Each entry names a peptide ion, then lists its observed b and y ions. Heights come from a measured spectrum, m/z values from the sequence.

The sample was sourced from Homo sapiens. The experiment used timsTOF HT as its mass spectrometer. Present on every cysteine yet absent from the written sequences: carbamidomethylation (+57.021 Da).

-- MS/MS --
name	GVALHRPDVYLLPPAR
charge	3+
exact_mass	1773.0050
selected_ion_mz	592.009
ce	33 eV
ion at 220.634, 5 (y4(2+));
ion at 228.134, 5 (b3);
ion at 246.156, 3 (y2);
ion at 277.176, 3 (y5(2+));
ion at 317.693, 3 (b6(2+));
ion at 341.218, 3 (b4);
ion at 343.209, 12 (y3);
ion at 366.219, 2 (b7(2+));
ion at 423.733, 29 (b8(2+));
ion at 440.262, 100 (y4);
ion at 473.267, 7 (b9(2+));
ion at 478.277, 4 (b5);
ion at 553.346, 22 (y5);
ion at 554.799, 8 (b10(2+));
ion at 570.824, 3 (y10(2+));
ion at 611.341, 19 (b11(2+));
ion at 634.378, 4 (b6);
ion at 648.875, 4 (y11(2+));
ion at 666.430, 15 (y6);
ion at 667.883, 2 (b12(2+));
ion at 716.409, 2 (b13(2+));
ion at 717.404, 40 (y12(2+));
ion at 731.431, 2 (b7);
ion at 764.935, 1 (b14(2+));
ion at 773.946, 11 (y13(2+));
ion at 800.454, 2 (b15(2+));
ion at 809.465, 46 (y14(2+));
ion at 829.493, 9 (y7);
ion at 846.458, 6 (b8);
ion at 858.999, 2 (y15(2+));
ion at 928.561, 9 (y8);
ion at 945.526, 9 (b9);
ion at 1043.588, 2 (y9);
ion at 1108.590, 9 (b10);
ion at 1140.641, 3 (y10);
ion at 1221.674, 3 (b11);
ion at 1334.758, 6 (b12)

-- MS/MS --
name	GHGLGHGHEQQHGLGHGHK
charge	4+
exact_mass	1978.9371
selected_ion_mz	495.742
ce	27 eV
ion at 252.109, 35 (b3);
ion at 284.172, 48 (y2);
ion at 341.193, 57 (y3);
ion at 353.193, 22 (y7(2+));
ion at 365.193, 78 (b4);
ion at 377.181, 64 (b8(2+));
ion at 421.723, 60 (y8(2+));
ion at 422.215, 52 (b5);
ion at 441.702, 79 (b9(2+));
ion at 478.252, 46 (y4);
ion at 505.731, 48 (b10(2+));
ion at 535.274, 74 (y5);
ion at 559.274, 46 (b6);
ion at 569.760, 80 (b11(2+));
ion at 614.302, 59 (y11(2+));
ion at 616.295, 32 (b7);
ion at 638.290, 59 (b12(2+));
ion at 648.358, 100 (y6);
ion at 666.801, 32 (b13(2+));
ion at 682.832, 41 (y12(2+));
ion at 705.379, 48 (y7);
ion at 711.343, 51 (y13(2+));
ion at 723.343, 29 (b14(2+));
ion at 751.853, 93 (b15(2+));
ion at 753.354, 51 (b8);
ion at 808.383, 94 (y15(2+));
ion at 820.383, 35 (b16(2+));
ion at 842.438, 41 (y8);
ion at 848.894, 28 (b17(2+));
ion at 1010.455, 28 (b10);
ion at 1138.514, 59 (b11);
ion at 1275.573, 38 (b12)

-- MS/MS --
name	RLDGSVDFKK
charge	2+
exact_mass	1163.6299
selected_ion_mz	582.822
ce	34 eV
ion at 275.208, 11 (y2);
ion at 385.219, 36 (b3);
ion at 422.276, 19 (y3);
ion at 529.273, 16 (b5);
ion at 537.303, 14 (y4);
ion at 628.341, 20 (b6);
ion at 743.368, 91 (b7);
ion at 780.425, 28 (y7);
ion at 890.437, 100 (b8);
ion at 1008.536, 12 (y9);
ion at 1018.532, 97 (b9)

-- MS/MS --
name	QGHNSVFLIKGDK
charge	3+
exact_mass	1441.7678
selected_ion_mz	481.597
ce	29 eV
ion at 262.140, 24 (y2);
ion at 319.161, 100 (y3);
ion at 323.146, 16 (b3);
ion at 410.750, 33 (y7(2+));
ion at 437.189, 20 (b4);
ion at 447.256, 99 (y4);
ion at 503.800, 18 (y9(2+));
ion at 524.221, 40 (b5);
ion at 560.340, 32 (y5);
ion at 623.290, 20 (b6);
ion at 673.424, 53 (y6);
ion at 770.358, 46 (b7);
ion at 820.493, 67 (y7);
ion at 883.442, 21 (b8);
ion at 919.561, 20 (y8);
ion at 1006.593, 14 (y9);
ion at 1120.636, 13 (y10)

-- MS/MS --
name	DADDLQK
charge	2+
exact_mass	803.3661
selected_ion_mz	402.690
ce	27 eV
ion at 302.098, 41 (b3);
ion at 388.255, 100 (y3);
ion at 503.282, 23 (y4);
ion at 618.309, 97 (y5);
ion at 689.346, 49 (y6)

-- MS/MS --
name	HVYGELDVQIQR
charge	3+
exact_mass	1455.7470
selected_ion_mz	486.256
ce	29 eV
ion at 237.135, 47 (b2);
ion at 400.198, 41 (b3);
ion at 416.262, 91 (y3);
ion at 457.224, 38 (b8(2+));
ion at 544.320, 57 (y4);
ion at 586.262, 100 (b5);
ion at 643.389, 28 (y5);
ion at 699.346, 28 (b6);
ion at 758.416, 42 (y6);
ion at 814.373, 49 (b7)

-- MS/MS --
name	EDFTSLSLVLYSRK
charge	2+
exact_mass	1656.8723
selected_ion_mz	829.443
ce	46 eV
ion at 245.077, 94 (b2);
ion at 392.145, 54 (b3);
ion at 493.193, 100 (b4);
ion at 553.309, 96 (y4);
ion at 666.393, 55 (y5);
ion at 765.462, 70 (y6);
ion at 878.546, 44 (y7);
ion at 965.578, 49 (y8);
ion at 1078.662, 52 (y9);
ion at 1165.694, 50 (y10);
ion at 1266.742, 51 (y11)

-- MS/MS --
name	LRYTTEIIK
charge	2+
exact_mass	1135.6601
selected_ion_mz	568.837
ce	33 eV
ion at 260.197, 39 (y2);
ion at 373.281, 38 (y3);
ion at 433.256, 24 (b3);
ion at 502.324, 17 (y4);
ion at 534.303, 15 (b4);
ion at 603.371, 23 (y5);
ion at 635.351, 45 (b5);
ion at 704.419, 20 (y6);
ion at 764.394, 100 (b6);
ion at 867.482, 39 (y7);
ion at 877.478, 100 (b7);
ion at 990.562, 50 (b8)

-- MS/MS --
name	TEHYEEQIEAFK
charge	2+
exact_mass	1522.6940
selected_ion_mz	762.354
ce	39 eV
ion at 294.181, 39 (y2);
ion at 365.218, 28 (y3);
ion at 368.156, 32 (b3);
ion at 494.261, 100 (y4);
ion at 531.220, 51 (b4);
ion at 607.345, 77 (y5);
ion at 660.262, 43 (b5);
ion at 735.404, 70 (y6);
ion at 789.305, 41 (b6);
ion at 864.446, 83 (y7);
ion at 917.364, 41 (b7);
ion at 993.489, 59 (y8);
ion at 1030.448, 36 (b8);
ion at 1156.552, 93 (y9);
ion at 1159.490, 42 (b9);
ion at 1230.527, 53 (b10);
ion at 1293.611, 32 (y10)

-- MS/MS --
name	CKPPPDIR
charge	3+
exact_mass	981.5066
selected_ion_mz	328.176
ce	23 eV
ion at 288.203, 69 (y2);
ion at 386.186, 100 (b3);
ion at 403.230, 67 (y3);
ion at 500.283, 72 (y4);
ion at 597.336, 100 (y5)

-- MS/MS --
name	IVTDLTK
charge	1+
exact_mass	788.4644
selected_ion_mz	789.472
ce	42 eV
ion at 248.160, 82 (y2);
ion at 361.245, 100 (y3);
ion at 429.234, 26 (b4);
ion at 476.271, 34 (y4);
ion at 542.318, 56 (b5);
ion at 577.319, 51 (y5);
ion at 643.366, 26 (b6)

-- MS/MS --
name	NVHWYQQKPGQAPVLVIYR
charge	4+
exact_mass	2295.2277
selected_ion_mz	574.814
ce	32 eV
ion at 338.182, 58 (y2);
ion at 351.178, 51 (b3);
ion at 451.266, 42 (y3);
ion at 537.257, 55 (b4);
ion at 550.335, 100 (y4);
ion at 663.419, 93 (y5);
ion at 683.836, 38 (b11(2+));
ion at 700.320, 40 (b5);
ion at 719.355, 54 (b12(2+));
ion at 762.487, 55 (y6);
ion at 767.881, 72 (b13(2+));
ion at 817.415, 55 (b14(2+));
ion at 828.379, 64 (b6);
ion at 859.540, 37 (y7);
ion at 956.437, 65 (b7);
ion at 1061.565, 37 (b18(2+));
ion at 1084.532, 35 (b8);
ion at 1115.657, 22 (y10)

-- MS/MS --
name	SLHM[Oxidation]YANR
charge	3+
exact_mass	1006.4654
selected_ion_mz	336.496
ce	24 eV
ion at 289.162, 30 (y2);
ion at 338.182, 28 (b3);
ion at 360.199, 100 (y3);
ion at 404.182, 76 (y6(2+));
ion at 485.218, 25 (b4);
ion at 523.262, 94 (y4);
ion at 670.298, 61 (y5)

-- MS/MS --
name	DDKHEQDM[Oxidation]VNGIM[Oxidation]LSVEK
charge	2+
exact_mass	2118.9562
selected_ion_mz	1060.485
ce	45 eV
ion at 375.224, 100 (y3);
ion at 496.215, 45 (b4);
ion at 575.340, 45 (y5);
ion at 625.258, 32 (b5);
ion at 868.343, 36 (b7);
ion at 892.481, 59 (y8);
ion at 1006.524, 85 (y9);
ion at 1228.490, 45 (b10)